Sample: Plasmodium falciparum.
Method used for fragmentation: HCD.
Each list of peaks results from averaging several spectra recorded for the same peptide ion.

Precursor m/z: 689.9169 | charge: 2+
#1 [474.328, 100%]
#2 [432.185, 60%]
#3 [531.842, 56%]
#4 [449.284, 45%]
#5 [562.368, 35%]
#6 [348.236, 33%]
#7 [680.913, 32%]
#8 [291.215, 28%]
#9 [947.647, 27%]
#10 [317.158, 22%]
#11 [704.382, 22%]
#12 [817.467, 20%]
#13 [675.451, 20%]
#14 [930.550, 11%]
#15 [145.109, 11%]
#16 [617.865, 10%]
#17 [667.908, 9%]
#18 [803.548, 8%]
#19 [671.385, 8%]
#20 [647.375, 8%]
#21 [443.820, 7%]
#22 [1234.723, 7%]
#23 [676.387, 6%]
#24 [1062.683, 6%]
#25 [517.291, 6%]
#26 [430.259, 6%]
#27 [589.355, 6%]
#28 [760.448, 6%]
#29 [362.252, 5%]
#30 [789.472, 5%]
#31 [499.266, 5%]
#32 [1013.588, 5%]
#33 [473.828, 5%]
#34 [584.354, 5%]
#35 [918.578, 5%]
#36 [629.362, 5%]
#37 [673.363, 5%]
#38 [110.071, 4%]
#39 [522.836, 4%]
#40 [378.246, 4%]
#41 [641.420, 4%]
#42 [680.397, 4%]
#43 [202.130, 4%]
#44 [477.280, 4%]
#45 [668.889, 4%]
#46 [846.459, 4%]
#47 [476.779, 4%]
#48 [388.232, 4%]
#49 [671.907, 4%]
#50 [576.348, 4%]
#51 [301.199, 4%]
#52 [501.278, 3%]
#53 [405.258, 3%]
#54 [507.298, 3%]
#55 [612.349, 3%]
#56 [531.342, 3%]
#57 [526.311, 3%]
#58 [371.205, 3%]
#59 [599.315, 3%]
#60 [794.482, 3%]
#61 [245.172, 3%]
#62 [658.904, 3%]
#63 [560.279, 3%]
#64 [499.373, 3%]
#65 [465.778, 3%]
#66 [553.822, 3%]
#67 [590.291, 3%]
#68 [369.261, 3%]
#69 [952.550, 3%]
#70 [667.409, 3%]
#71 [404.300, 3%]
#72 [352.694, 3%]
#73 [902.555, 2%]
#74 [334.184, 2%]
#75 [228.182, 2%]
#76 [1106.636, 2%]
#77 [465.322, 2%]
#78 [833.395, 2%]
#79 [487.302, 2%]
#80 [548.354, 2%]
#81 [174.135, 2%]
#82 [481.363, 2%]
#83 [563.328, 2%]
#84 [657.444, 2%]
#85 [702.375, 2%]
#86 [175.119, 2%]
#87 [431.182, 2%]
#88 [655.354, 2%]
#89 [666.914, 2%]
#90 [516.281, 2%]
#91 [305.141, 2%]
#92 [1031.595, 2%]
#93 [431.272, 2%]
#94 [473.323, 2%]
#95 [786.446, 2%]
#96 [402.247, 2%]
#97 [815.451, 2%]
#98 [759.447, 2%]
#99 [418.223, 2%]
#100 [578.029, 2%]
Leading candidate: (itraq4)-GDDK(itraq4)LLTGK(itraq4)
Assignment confidence: 99%
Also possible: none in contention
Modifications: an iTRAQ 4-plex tag on the N-terminus, an iTRAQ 4-plex tag on K4 and an iTRAQ 4-plex tag on K9
Formula: C52[13C]9H107N14[15N]3O18
Theoretical neutral mass: 1377.8193 Da
Assignments: 145.109 = cleaved tag; 174.135 = a1; 202.130 = b1; 291.215 = y1; 317.158 = b2; 348.236 = y2; 352.694 = b4²⁺; 388.232 = internal-DK(itraq4); 431.272 = y3-H2O; 432.185 = b3; 449.284 = y3; 465.322 = y6-H2O²⁺; 465.778 = b6²⁺; 474.328 = y6²⁺; 499.373 = internal-K(itraq4)LL; 507.298 = b7-H2O²⁺; 522.836 = y7-H2O²⁺; 531.842 = y7²⁺; 562.368 = y4; 589.355 = y8²⁺; 657.444 = y5-H2O; 675.451 = y5; 676.387 = a4; 680.913 = precursor-H2O²⁺; 704.382 = b4; 789.472 = a5; 817.467 = b5; 902.555 = a6; 930.550 = b6; 947.647 = y6; 1013.588 = b7-H2O; 1031.595 = b7; 1062.683 = y7